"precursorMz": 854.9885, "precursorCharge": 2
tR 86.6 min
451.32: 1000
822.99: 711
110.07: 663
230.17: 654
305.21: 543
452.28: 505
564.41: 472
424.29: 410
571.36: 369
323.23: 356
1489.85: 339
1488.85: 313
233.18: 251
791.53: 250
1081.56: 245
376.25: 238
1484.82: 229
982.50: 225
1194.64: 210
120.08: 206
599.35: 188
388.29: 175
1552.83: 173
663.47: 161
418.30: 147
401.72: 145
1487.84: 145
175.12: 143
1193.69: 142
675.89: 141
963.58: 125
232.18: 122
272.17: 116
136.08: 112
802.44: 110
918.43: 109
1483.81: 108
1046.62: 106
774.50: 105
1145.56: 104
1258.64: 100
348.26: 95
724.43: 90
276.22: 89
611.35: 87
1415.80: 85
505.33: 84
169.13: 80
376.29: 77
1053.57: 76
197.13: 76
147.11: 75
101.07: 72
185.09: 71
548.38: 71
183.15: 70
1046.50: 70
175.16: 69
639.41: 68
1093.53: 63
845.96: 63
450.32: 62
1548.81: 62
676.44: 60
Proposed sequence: [TMTpro]-FFM[Oxidation]GN[Deamidated]QVLK[TMTpro]
ID confidence: almost certain
Modified residues: a TMTpro tag on the N-terminus, oxidation on M3, deamidation on N5 and a TMTpro tag on K9 | Molecular formula: C67[13C]14H127N13[15N]4O20S | Mass error: +6.4 ppm | Cleavages seen: 7 of 8 | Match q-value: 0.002 | Precursor neutral mass: 1707.962 Da
Fragment annotation: y1 (451.32), y2 (564.41), y3 (663.47), y4 (791.53), y6 (963.58), b1 (452.28), b2 (599.35), b5 (918.43), b6 (1046.50), b7 (1145.56), b8 (1258.64), y4-NH3 (774.50), y7-CH4SO (1046.62), y8-CH4SO (1193.69), b6-CH4SO (982.50), b7-CH4SO (1081.56), b8-CH4SO (1194.64), a1 (424.29), a2 (571.36), precursor-CH4SO²⁺ (822.99), immonium Q (101.07), immonium F (120.08), cleaved tag (305.21)

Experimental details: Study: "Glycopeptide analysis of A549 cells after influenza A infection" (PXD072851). Host proteins cross-linked to influenza A haemagglutinin were knocked down by siRNA in A549 cells, and the effect on the host proteome and on haemagglutinin glycosylation after infection was measured. Full proteome and glycopeptide-enriched samples were TMT-labelled, pooled and pre-fractionated before LC-MS/MS; these runs are full-proteome fractions of one TMT set. Sample details: organism: Homo sapiens; influenza A virus; strain: A549; material: cells; fraction: F14. Enzyme used for proteolysis: trypsin. Fragmented using HCD.